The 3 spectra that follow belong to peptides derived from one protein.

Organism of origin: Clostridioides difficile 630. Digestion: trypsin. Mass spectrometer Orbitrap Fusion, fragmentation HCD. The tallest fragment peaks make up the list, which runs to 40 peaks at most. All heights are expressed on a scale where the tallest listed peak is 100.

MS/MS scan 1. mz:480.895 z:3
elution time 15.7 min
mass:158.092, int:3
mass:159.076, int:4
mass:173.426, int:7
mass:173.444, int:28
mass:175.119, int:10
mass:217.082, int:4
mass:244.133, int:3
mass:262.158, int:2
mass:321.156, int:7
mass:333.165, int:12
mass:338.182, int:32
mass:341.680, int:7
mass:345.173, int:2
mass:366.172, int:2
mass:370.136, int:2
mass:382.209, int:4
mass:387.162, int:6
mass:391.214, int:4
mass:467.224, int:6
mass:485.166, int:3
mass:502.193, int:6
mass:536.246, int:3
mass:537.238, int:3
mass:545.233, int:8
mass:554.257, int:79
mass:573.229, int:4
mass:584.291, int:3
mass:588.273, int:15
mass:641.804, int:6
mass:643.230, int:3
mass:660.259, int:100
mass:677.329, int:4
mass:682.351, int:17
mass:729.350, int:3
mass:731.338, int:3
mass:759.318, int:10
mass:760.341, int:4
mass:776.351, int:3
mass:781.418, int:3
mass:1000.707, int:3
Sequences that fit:
* SADRDDVKSEYR: confident, 99%
Fragment assignments: y1-NH3+ = 158.092, b2+ = 159.076, y1+ = 175.119, internal SE = 217.082, y2-NH3+ = 321.156, y5-NH3++ = 333.165, y2+ = 338.182, y5++ = 341.680, y6-H2O++ = 382.209, internal DRD = 387.162, y6++ = 391.214, y3+ = 467.224, internal DRDD = 502.193, y4-H2O+ = 536.246, b5+ = 545.233, y4+ = 554.257, y9++ = 584.291, y10++ = 641.804, b6-NH3+ = 643.230, b6+ = 660.259, y11++ = 677.329, y5+ = 682.351, y6+ = 781.418

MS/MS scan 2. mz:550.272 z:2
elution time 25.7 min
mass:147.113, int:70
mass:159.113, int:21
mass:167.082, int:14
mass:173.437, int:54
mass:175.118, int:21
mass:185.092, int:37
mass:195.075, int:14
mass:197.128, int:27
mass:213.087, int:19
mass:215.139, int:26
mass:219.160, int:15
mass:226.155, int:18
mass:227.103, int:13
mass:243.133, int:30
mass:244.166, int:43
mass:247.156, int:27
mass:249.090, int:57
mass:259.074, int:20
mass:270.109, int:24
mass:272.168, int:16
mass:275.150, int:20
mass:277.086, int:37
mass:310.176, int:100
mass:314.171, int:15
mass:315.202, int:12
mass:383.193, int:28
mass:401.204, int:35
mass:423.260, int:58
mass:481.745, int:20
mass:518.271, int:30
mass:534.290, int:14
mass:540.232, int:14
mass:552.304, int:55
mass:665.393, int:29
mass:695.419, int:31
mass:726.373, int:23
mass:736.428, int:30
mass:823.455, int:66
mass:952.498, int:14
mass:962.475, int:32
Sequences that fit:
* M[Oxidation]ESAIELYK: confident, 99%
Fragment assignments: y1+ = 147.113, b2-CH4SO+ = 213.087, internal IE-CO = 215.139, internal IE = 243.133, a2+ = 249.090, b2-H2O+ = 259.074, b2+ = 277.086, y2+ = 310.176, internal AIE = 314.171, internal ESAI = 401.204, y3+ = 423.260, prec-CH4SO++ = 518.271, y4-H2O+ = 534.290, y4+ = 552.304, y5+ = 665.393, y6+ = 736.428, y7+ = 823.455, y8+ = 952.498

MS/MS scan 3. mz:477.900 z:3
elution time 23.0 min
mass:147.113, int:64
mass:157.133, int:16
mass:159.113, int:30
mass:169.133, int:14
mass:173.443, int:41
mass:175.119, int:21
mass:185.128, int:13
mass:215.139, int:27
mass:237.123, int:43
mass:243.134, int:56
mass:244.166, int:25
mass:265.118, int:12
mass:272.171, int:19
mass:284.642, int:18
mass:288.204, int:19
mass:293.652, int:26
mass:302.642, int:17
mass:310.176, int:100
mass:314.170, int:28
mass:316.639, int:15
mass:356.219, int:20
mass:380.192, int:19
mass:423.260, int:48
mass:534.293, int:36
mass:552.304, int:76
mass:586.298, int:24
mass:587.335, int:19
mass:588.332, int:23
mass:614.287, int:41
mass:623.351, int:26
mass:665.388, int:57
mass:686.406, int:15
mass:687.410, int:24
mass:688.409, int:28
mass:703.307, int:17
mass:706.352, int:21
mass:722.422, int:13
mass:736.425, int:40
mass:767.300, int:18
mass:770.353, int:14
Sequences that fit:
* M[Oxidation]GKM[Oxidation]ESAIELYK: confident, 99%
Fragment assignments: y1+ = 147.113, y2+ = 310.176, internal AIE = 314.170, internal IEL = 356.219, y3+ = 423.260, y4-H2O+ = 534.293, y4+ = 552.304, y5+ = 665.388, b7-CH4SO+ = 703.307, y6+ = 736.425, b7+ = 767.300

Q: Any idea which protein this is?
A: Multiprotein-complex assembly TPR repeat-containing protein (CD630_21230, Q185R2).

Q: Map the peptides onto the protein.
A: MGKMESAIELYK (31-42), MESAIELYK (34-42), SADRDDVKSEYR (236-247).

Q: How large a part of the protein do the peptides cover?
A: 24 of its 623 residues (4%).